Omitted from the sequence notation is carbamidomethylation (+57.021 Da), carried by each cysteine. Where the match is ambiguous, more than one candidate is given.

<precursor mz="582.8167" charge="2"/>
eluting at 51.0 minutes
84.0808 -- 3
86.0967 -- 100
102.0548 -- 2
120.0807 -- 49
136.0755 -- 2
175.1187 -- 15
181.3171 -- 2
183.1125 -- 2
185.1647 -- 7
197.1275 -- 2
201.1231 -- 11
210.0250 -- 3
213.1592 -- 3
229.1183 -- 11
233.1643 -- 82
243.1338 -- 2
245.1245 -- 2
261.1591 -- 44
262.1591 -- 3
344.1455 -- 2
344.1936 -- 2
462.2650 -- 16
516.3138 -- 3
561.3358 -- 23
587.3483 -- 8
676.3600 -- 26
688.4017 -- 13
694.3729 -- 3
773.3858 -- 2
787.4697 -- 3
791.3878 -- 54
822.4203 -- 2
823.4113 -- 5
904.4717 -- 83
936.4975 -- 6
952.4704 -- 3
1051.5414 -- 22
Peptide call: IFLDDVTVSR
Confidence in the match: near certain, 99%
Alternative assignments: none found
Mods: none
Error: +0.2 ppm
Cleavages seen: 7 of 9
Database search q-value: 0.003
Protein match: FHA domain-containing protein (RAM_25405, A0A9R0UA78)
Species: Amycolatopsis mediterranei
Peptide ends: one end was not made by the enzyme
Peak labels: 86.0967 -> imm(L/I), 904.4717 -> y8, 233.1643 -> a2, 791.3878 -> y7, 120.0807 -> imm(F), 261.1591 -> b2, 676.3600 -> y6, 561.3358 -> y5, 1051.5414 -> y9, 462.2650 -> y4, 175.1187 -> y1, 201.1231 -> int. VT, 229.1183 -> int. LD, 344.1455 -> int. LDD, 245.1245 -> y2-NH3, 183.1125 -> int. VT-H2O, 344.1936 -> y3-NH3

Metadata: Sample organism: Amycolatopsis mediterranei S699. Recorded for this sample: material: cells. Cleaved with trypsin. Spectra were acquired on Q Exactive.